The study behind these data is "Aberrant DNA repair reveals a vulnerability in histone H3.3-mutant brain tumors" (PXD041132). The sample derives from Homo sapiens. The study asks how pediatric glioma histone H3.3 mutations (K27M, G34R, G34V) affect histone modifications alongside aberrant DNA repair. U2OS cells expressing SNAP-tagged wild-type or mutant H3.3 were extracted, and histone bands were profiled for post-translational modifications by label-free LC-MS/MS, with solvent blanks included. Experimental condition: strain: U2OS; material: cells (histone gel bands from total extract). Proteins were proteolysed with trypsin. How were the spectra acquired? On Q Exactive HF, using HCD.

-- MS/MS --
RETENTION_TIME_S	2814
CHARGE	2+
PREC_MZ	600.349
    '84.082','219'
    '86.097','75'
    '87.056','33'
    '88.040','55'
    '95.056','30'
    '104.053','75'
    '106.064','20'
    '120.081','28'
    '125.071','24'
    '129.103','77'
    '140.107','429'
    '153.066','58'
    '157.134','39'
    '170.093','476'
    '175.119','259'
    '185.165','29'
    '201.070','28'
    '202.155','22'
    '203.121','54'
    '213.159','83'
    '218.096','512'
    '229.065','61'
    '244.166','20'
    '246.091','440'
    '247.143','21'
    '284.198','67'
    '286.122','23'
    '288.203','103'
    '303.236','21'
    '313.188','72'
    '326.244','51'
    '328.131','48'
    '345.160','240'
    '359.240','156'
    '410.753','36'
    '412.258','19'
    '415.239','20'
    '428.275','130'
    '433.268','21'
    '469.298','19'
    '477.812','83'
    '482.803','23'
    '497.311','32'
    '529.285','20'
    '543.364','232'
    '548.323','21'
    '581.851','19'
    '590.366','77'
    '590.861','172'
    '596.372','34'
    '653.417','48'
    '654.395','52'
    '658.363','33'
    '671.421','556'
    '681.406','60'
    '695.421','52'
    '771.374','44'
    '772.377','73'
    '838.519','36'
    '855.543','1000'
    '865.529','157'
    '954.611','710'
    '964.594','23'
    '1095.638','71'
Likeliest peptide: NMVK(prop)QK(prop)ALR
Match confidence: 90%
Modified residues: propionylation on K4 and propionylation on K6 | Molecular formula: C52H94N16O14S | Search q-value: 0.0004 | Species: Homo sapiens | Observed mass: 1198.683 Da | Order taken from the database: N1-M2
Interpreted peaks:
  86.097 imm L/I
  87.056 a1+
  104.053 imm M
  175.119 y1+
  218.096 a2+
  229.065 b2-NH3+
  246.091 b2+
  284.198 internal VK(prop)
  288.203 y2+
  313.188 internal K(prop)Q
  328.131 b3-NH3+
  345.160 b3+
  359.240 y3+
  412.258 internal VK(prop)Q
  415.239 internal MVK(prop)
  428.275 y6++
  469.298 y7-NH3++
  477.812 y7++
  497.311 internal K(prop)QK(prop)
  529.285 b4+
  543.364 y4+
  654.395 y5-NH3+
  671.421 y5+
  838.519 y6-NH3+
  855.543 y6+
  954.611 y7+